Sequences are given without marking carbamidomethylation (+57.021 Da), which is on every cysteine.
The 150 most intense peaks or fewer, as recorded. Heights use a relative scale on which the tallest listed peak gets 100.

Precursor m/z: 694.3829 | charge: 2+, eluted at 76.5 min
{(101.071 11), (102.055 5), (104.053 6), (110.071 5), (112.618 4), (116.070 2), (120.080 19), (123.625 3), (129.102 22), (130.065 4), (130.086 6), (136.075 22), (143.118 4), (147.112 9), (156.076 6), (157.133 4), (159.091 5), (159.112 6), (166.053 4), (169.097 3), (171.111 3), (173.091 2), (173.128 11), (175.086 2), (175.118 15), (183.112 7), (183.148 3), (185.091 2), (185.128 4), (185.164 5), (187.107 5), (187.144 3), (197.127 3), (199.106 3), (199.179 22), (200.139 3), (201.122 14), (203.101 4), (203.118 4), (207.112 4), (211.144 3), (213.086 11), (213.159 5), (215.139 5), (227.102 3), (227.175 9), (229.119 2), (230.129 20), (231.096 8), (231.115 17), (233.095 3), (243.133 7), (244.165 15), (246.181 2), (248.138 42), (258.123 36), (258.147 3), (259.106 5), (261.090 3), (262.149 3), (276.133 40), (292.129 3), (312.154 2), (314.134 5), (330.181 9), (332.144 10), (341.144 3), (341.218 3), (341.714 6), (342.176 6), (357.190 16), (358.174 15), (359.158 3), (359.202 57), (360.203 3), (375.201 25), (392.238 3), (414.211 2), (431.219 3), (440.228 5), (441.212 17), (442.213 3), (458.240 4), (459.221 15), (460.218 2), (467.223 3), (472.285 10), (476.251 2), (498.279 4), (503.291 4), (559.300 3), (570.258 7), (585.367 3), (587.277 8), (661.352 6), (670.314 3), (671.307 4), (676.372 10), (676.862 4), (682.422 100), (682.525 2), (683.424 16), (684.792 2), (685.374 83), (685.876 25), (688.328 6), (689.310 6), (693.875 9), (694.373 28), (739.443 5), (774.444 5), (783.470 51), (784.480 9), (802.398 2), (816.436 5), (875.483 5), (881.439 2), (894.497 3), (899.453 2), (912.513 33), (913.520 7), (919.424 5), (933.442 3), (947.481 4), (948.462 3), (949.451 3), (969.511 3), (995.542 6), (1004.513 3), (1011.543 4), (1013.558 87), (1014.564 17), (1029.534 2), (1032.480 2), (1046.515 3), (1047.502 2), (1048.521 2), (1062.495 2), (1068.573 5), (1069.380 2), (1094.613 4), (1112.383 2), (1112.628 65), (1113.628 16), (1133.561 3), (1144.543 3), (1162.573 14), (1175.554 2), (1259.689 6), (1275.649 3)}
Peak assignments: y1 +R (175.118), y2 +S (262.149), y3 +P (359.202), y4 +L (472.285), y5 +L (585.367), y6 +P (682.422), y6²⁺ (341.714), y7 +T (783.470), y7²⁺ (392.238), y8 +E (912.513), y9 +T (1013.558), y10 +V (1112.628), y11 +F (1259.689), b2 +QF (276.133), b3 +V (375.201), b4 +T (476.251), y3-NH3 (342.176), y8-H2O (894.497), y9-H2O (995.542), y9-H2O²⁺ (498.279), y10-H2O (1094.613), b2-H2O (258.123), b2-NH3 (259.106), b3-H2O (357.190), b3-NH3 (358.174), b4-H2O (458.240), b4-NH3 (459.221), b5-H2O (587.277), b6-H2O (688.328), b6-NH3 (689.310), b8-NH3 (899.453), b9-H2O (1011.543), a1 (101.071), a2 (248.138), precursor-H2O²⁺ (685.374), internal TP-CO (171.111), internal VT-CO (173.128), internal VT-H2O (183.112), internal PL-CO (183.148), internal PS (185.091), internal TP (199.106), internal LL-CO (199.179), internal VT (201.122), internal TE-CO (203.101), internal PL (211.144), internal TE-H2O (213.086), internal LL (227.175), internal TE (231.096), internal TET-H2O (314.134), internal TET (332.144), Imm-E (102.055), Imm-F (120.080), y3 isotope (360.203), y6 isotope (683.424), precursor-H2O²⁺ isotope (685.876), y7 isotope (784.480), y8 isotope (913.520), y9 isotope (1014.564), y10 isotope (1113.628)
Suggested sequence: QFVTETPLLPSR, probability 0.99
Modified residues: none | Share of listed intensity explained: 68% | Backbone bonds with an ion: 11 of 11 | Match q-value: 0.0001 | Residues whose order the peaks leave open: none

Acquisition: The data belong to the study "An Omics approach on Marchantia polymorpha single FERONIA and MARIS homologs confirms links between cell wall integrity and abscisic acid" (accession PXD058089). The sample derives from Marchantia polymorpha. Thalli with rhizoids ground, urea/DTT extraction, chloroform-methanol precipitation, trypsin digest; pooled library SCX StageTip fractionation; EASY-nLC 1200 C18 nanoLC, Q Exactive Plus, data-dependent Top15 HCD. Conditions of this sample: run type: fraction series; material: thallus with rhizoids; pooled conditions: Tak-1, Tak-2, Mpfer-1, Mpmri-1; extract: strong cation exchange fractionation; fraction: SCX fraction 7. Digestion: trypsin. Fragmentation by HCD; spectra measured on Q Exactive Plus.